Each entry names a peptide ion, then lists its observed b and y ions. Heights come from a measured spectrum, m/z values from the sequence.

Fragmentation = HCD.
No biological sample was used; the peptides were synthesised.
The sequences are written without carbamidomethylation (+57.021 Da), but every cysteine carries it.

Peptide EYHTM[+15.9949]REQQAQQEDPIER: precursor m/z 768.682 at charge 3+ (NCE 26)
175.119 5 y1
430.172 24 b3
514.298 97 y4
531.220 3 b4
543.265 3 y9^2
546.232 12 b8^2
610.262 27 b9^2
629.325 20 y5
645.780 29 b10^2
671.323 100 y11^2
709.810 37 b11^2
758.368 29 y6
773.839 28 b12^2
813.895 8 y13^2
838.360 19 b13^2
886.427 33 y7
895.874 72 b14^2
937.937 49 y15^2
1006.466 16 y16^2
1014.485 21 y8
1065.463 11 b17^2
1085.522 20 y9

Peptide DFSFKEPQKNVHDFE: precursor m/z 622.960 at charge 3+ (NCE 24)
148.060 10 y1
263.103 32 b2
295.129 16 y2
350.135 9 b3
380.667 1 y6^2
410.156 3 y3
426.200 1 b7^2
444.714 3 y7^2
490.230 1 b8^2
497.203 1 b4
508.743 1 y8^2
547.215 6 y4
554.277 1 b9^2
557.270 22 y9^2
611.299 7 b10^2
621.791 3 y10^2
625.298 2 b5
646.283 2 y5
660.833 2 b11^2
685.839 18 y11^2
729.362 25 b12^2
754.341 10 b6
759.373 22 y12^2
760.326 6 y6
786.876 24 b13^2
802.889 100 y13^2
851.393 1 b7
860.410 5 b14^2
876.423 2 y14^2
888.421 5 y7
979.452 2 b8
1016.480 1 y8
1107.547 1 b9
1113.532 4 y9
1242.575 1 y10

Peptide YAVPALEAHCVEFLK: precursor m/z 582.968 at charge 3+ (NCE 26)
147.113 3 y1
235.108 39 b2
260.197 3 y2
334.176 6 b3
407.265 2 y3
502.266 3 b5
536.308 1 y4
566.776 1 y9^2
623.318 6 y10^2
635.376 1 y5
658.837 6 y11^2
707.363 100 y12^2
756.898 17 y13^2
792.416 6 y14^2
795.407 2 y6
932.466 3 y7
1003.503 3 y8
1132.546 2 y9
1245.630 2 y10
1316.667 1 y11

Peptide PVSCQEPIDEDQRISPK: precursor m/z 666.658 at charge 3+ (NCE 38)
147.113 57 y1
197.128 75 b2
244.166 100 y2
284.160 36 b3
331.198 38 y3
364.724 25 y6^2
422.238 12 y7^2
444.191 14 b4
486.759 15 y8^2
544.273 10 y9^2
572.250 23 b5
649.341 52 y11^2
701.292 40 b6
728.441 85 y6
843.468 29 y7
901.423 15 y15^2
972.511 32 y8
1087.538 53 y9
1200.622 20 y10
1297.675 98 y11
1426.717 18 y12

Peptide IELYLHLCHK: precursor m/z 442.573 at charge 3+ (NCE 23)
147.113 2 y1
243.134 25 b2
284.172 1 y2
347.676 3 y5^2
356.218 1 b3
385.216 1 b6^2
404.218 5 y6^2
444.202 2 y3
485.750 12 y7^2
519.281 1 b4
542.292 100 y8^2
557.286 4 y4
590.303 1 b9^2
606.813 81 y9^2
694.345 6 y5
769.424 1 b6
807.429 3 y6
970.493 1 y7

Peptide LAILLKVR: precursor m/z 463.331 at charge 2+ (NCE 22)
175.119 7 y1
185.128 28 b2
274.187 9 y2
298.213 32 b3
314.729 9 y5^2
371.271 100 y6^2
402.282 26 y3
406.789 40 y7^2
411.297 21 b4
515.366 52 y4
524.381 6 b5
628.450 58 y5
741.535 38 y6
751.544 4 b7
812.572 8 y7

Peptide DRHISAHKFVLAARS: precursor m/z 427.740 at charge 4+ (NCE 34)
106.050 82 y1
205.101 16 b3^2
262.151 8 y2
272.135 23 b2
305.159 22 b5^2
315.839 15 b8^3
333.188 23 y3
364.861 26 b9^3
397.884 13 b10^3
404.225 100 y4
409.194 83 b3
446.274 6 y8^2
473.254 50 b8^2
517.309 98 y5
522.278 14 b4
546.789 29 b9^2
550.322 7 y10^2
593.838 8 y11^2
596.323 13 b10^2
616.378 30 y6
680.347 20 b6
763.446 19 y7
817.406 10 b7
891.541 13 y8

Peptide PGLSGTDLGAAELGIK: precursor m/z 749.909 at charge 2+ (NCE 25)
147.113 33 y1
155.081 68 b2
260.197 9 y2
268.166 76 b3
317.218 35 y3
355.198 45 b4
412.219 15 b5
430.302 43 y4
513.267 14 b6
559.345 16 y5
616.330 5 y13^2
628.294 51 b7
630.382 23 y6
672.872 18 y14^2
701.419 22 y7
758.441 100 y8
798.399 5 b9
869.436 10 b10
871.525 53 y9
940.473 9 b11
986.552 40 y10
1069.516 21 b12
1087.599 25 y11
1144.621 56 y12
1182.600 11 b13
1231.653 84 y13
1239.622 17 b14
1344.737 12 y14
1352.706 15 b15
1401.758 20 y15

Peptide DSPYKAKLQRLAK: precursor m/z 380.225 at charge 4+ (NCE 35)
147.113 44 y1
203.066 33 b2
218.150 12 y2
244.171 2 y4^2
308.200 6 y5^2
309.875 2 y8^3
331.234 5 y3
352.573 6 y9^3
364.742 29 y6^2
406.928 31 y10^3
428.790 29 y7^2
439.278 84 y11^3
457.930 4 b12^3
464.309 83 y8^2
468.289 7 y12^3
528.356 100 y9^2
609.888 94 y10^2
615.394 43 y5
658.414 2 y11^2
728.478 55 y6
856.573 23 y7
927.610 45 y8

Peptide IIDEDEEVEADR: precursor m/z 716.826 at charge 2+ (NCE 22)
175.119 4 y1
227.175 58 b2
290.146 5 y2
342.202 16 b3
361.183 12 y3
471.245 9 b4
490.226 24 y4
546.228 1 y9^2
586.272 8 b5
589.294 15 y5
603.741 7 y10^2
660.284 13 y11^2
715.314 5 b6
718.337 15 y6
844.357 6 b7
847.379 13 y7
943.425 6 b8
962.406 20 y8
1072.468 3 b9
1091.449 13 y9
1143.505 1 b10
1206.476 100 y10
1258.532 1 b11
1319.560 6 y11